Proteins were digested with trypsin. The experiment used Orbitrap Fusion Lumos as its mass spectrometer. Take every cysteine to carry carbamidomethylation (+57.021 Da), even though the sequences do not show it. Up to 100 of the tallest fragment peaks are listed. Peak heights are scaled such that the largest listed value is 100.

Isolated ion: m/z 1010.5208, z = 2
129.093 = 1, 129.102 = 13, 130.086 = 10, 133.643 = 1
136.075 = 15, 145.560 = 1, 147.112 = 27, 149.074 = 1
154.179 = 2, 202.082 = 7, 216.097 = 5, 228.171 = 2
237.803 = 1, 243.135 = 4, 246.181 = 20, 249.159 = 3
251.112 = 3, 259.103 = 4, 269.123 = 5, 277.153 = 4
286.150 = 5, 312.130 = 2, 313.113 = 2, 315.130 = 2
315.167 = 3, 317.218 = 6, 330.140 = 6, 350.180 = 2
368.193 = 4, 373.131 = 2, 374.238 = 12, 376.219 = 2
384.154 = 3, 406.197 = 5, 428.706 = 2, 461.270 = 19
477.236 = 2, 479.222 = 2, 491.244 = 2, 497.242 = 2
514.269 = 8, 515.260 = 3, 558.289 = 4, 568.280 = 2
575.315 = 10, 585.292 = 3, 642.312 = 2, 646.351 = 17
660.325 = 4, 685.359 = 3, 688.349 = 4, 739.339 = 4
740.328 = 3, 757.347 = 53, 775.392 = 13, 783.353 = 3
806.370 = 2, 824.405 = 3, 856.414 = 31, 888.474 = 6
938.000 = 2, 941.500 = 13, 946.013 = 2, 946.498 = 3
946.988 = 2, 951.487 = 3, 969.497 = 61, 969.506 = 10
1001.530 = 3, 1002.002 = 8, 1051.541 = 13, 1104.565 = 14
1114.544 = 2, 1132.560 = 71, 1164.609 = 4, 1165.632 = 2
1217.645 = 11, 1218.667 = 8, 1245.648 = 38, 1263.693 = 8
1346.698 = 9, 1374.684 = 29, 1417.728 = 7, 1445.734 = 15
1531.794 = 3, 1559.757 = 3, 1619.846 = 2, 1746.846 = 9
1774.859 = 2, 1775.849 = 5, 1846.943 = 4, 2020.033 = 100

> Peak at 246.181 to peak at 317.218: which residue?
The spacing comes out at 71.037. That corresponds to alanine (A), residue mass 71.037.

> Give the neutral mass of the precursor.
2019.027 Da, found by subtracting 1.00728 from the m/z and multiplying the difference by 2.

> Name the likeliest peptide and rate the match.
#1 ERVEAGDVIYIEANSGAVK | 0.99

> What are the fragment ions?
[(147.11, "y1"), (246.18, "y2"), (317.22, "y3"), (374.24, "y4"), (461.27, "y5"), (575.32, "y6"), (646.35, "y7"), (775.39, "y8"), (888.47, "y9"), (1051.54, "y10"), (1263.69, "y12"), (286.15, "b2"), (585.29, "b5"), (642.31, "b6"), (757.35, "b7"), (856.41, "b8"), (969.50, "b9"), (1132.56, "b10"), (1245.65, "b11"), (1374.68, "b12"), (1445.73, "b13"), (1559.76, "b14"), (1774.86, "b17"), (129.10, "y1-H2O"), (130.09, "y1-NH3"), (228.17, "y2-H2O"), (558.29, "y6-NH3"), (1417.73, "y14-H2O"), (269.12, "b2-NH3"), (368.19, "b3-NH3"), (739.34, "b7-H2O"), (740.33, "b7-NH3"), (951.49, "b9-H2O"), (1114.54, "b10-H2O"), (941.50, "a9"), (1104.57, "a10"), (1217.65, "a11"), (1346.70, "a12"), (1002.00, "prec-NH3(2+)"), (2020.03, "prec"), (202.08, "int(NS)"), (216.10, "int(SGA)"), (243.14, "int(IE)"), (249.16, "int(IY-CO)"), (259.10, "int(NSG)"), (277.15, "int(IY)"), (315.13, "int(EAN)"), (315.17, "int(SGAV)"), (330.14, "int(ANSG)"), (373.13, "int(EAGD)"), (406.20, "int(YIE)"), (477.24, "int(YIEA)"), (136.08, "imm(Y)"), (1775.85, "b17 13C")]

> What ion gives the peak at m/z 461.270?
Peak at m/z 461.270, assigned y5: the last 5 residues (SGAVK), charge 1+.

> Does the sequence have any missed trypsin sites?
n = 1; after R2.

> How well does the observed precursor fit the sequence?
Computed m/z 1010.5209, giving -0.1 ppm error.

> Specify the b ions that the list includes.
b2, b5, b6, b7, b8, b9, b10, b11, b12, b13, b14 and b17.